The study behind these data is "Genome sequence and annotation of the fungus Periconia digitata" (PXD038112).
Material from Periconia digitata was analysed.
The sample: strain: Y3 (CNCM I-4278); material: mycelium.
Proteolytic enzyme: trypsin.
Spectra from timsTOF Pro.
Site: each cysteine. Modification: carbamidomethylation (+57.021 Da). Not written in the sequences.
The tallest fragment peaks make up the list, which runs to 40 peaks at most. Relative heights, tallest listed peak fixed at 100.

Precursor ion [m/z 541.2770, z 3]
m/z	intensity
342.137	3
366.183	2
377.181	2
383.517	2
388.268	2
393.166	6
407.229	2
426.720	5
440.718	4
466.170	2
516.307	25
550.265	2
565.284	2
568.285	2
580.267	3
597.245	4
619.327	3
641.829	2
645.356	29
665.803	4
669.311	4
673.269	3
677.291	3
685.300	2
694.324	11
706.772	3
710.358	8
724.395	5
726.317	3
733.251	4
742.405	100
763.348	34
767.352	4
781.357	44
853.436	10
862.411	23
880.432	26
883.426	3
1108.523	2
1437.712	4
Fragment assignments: {"y4": 516.307, "y5": 645.356, "y6": 742.405, "y12": 1437.712, "b5": 565.284, "b6": 694.324, "b7": 781.357, "b8": 880.432, "b8++": 440.718, "y6-H2O": 724.395, "y12-H2O++": 710.358, "b7-H2O": 763.348, "b8-H2O": 862.411}
Top hit: AIWHGESVPEEVLR
Chance of being right: 0.99
Also possible: nothing close
Modified residues: none; Precursor error: -10.4 ppm; Intensity explained: 78%; Source protein: Uncharacterized protein (PDIGIT_LOCUS3783, A0A9W4XGE8); Organism: Periconia digitata; Specificity: one end was not made by the enzyme; Order taken from the database: A1-I2, W3-G5, E11-R14